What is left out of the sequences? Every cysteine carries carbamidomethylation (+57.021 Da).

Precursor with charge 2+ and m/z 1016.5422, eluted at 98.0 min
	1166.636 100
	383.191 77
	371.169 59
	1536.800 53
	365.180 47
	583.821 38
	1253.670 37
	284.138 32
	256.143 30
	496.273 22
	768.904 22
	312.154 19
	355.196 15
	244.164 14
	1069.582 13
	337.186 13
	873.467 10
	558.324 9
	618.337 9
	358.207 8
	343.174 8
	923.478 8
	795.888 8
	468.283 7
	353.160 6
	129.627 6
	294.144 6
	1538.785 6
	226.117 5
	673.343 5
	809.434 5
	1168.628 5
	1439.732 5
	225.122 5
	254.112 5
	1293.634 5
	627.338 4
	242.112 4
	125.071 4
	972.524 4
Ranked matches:
1. (-17.03)-QLSALPWSPPVSIDSINPK, confident
Precursor error: +1.1 ppm
Bond coverage: 13 of 18
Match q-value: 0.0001
Species: Marchantia polymorpha
Precursor neutral mass: 2031.070 Da
Marked peaks:
	1166.636 100 <y11>
	383.191 77 <b4>
	371.169 59 <internal-PWS>
	1536.800 53 <y14>
	365.180 47 <b4-H2O>
	583.821 38 <y11++>
	1253.670 37 <y12>
	284.138 32 <internal-PW>
	256.143 30 <internal-PW-CO>
	496.273 22 <b5>
	768.904 22 <y14++>
	312.154 19 <b3>
	355.196 15 <a4>
	244.164 14 <y2>
	1069.582 13 <y10>
	337.186 13 <?>
	873.467 10 <y8>
	558.324 9 <y5>
	618.337 9 <y12-H2O++>
	358.207 8 <y3>
	343.174 8 <?>
	923.478 8 <?>
	795.888 8 <?>
	468.283 7 <?>
	353.160 6 <internal-PWS-H2O>
	129.627 6 <?>
	294.144 6 <b3-H2O>
	1538.785 6 <?>
	226.117 5 <?>
	673.343 5 <y6>
	809.434 5 <?>
	1168.628 5 <?>
	1439.732 5 <?>
	225.122 5 <b2>
	254.112 5 <?>
	1293.634 5 <?>
	627.338 4 <y12++>
	242.112 4 <?>
	125.071 4 <?>
	972.524 4 <y9>

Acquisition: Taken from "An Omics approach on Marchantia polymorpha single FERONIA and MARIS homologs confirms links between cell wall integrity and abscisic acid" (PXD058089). Origin (species): Marchantia polymorpha. Conditions of this sample: run type: fraction series; material: thallus with rhizoids; pooled conditions: Tak-1, Tak-2, Mpfer-1, Mpmri-1; extract: strong cation exchange fractionation; fraction: SCX fraction 5. Protein digestion was performed with trypsin. The fragmentation method was HCD, and the measurements were made on Q Exactive Plus.